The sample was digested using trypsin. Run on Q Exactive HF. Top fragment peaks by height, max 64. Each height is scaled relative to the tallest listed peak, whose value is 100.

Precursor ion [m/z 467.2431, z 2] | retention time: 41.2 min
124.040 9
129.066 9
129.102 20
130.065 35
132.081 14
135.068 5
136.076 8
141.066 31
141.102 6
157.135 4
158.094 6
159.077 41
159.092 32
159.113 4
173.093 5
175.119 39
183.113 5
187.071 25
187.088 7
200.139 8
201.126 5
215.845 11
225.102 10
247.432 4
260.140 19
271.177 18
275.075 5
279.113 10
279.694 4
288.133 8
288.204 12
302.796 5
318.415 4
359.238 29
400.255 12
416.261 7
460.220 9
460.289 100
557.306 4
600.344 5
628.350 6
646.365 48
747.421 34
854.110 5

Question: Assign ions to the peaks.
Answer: y4 (460.289), y5 (646.365), a2 (159.077), y1 (175.119), y6 (747.421), immonium W (159.092), y3 (359.238), b2 (187.071), internal-TW-CO (260.140), y2-NH3 (271.177), y2 (288.204), internal-TWTA (460.220), internal-TW (288.133), y1-NH3 (158.094), internal-TA (173.093)

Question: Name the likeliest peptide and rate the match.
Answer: GETWTAIR (confidence 99%)